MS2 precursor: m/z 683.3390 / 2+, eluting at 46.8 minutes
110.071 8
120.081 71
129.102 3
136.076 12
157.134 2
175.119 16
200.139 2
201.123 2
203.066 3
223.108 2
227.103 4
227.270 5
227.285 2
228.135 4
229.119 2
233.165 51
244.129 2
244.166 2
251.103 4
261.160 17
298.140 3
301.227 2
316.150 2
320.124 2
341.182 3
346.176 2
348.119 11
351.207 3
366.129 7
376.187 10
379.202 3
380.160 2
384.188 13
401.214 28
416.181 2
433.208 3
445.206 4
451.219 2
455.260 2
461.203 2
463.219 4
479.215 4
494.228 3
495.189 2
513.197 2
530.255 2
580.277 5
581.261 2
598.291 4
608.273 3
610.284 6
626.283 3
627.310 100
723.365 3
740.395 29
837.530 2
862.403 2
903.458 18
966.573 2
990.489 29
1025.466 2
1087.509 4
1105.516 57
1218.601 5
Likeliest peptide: FLDSYIPEPER (confidence 99%)
Monoisotopic mass: 1364.6612 Da; Intensity explained: 87%; Backbone bonds with an ion: 9 of 10; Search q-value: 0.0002; Specificity: one end was not made by the enzyme
Interpreted peaks:
110.071 8 unassigned
120.081 71 imm F
129.102 3 unassigned
136.076 12 imm Y
157.134 2 unassigned
175.119 16 y1
200.139 2 unassigned
201.123 2 int. LD-CO
203.066 3 int. DS
223.108 2 int. SY-CO
227.103 4 int. PE
227.270 5 unassigned
227.285 2 unassigned
228.135 4 unassigned
229.119 2 int. LD
233.165 51 a2
244.129 2 unassigned
244.166 2 unassigned
251.103 4 int. SY
261.160 17 b2
298.140 3 int. LDS-H2O
301.227 2 unassigned
316.150 2 int. LDS
320.124 2 unassigned
341.182 3 unassigned
346.176 2 unassigned
348.119 11 int. DSY-H2O
351.207 3 unassigned
366.129 7 int. DSY
376.187 10 b3
379.202 3 unassigned
380.160 2 unassigned
384.188 13 y3-NH3
401.214 28 y3
416.181 2 unassigned
433.208 3 unassigned
445.206 4 b4-H2O
451.219 2 unassigned
455.260 2 unassigned
461.203 2 unassigned
463.219 4 b4
479.215 4 int. LDSY
494.228 3 unassigned
495.189 2 unassigned
513.197 2 unassigned
530.255 2 y4
580.277 5 unassigned
581.261 2 unassigned
598.291 4 a5
608.273 3 b5-H2O
610.284 6 y5-NH3
626.283 3 b5
627.310 100 y5
723.365 3 y6-NH3
740.395 29 y6
837.530 2 unassigned
862.403 2 unassigned
903.458 18 y7
966.573 2 unassigned
990.489 29 y8
1025.466 2 unassigned
1087.509 4 y9-H2O
1105.516 57 y9
1218.601 5 y10

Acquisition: The digestion used trypsin. Fragmentation type: HCD.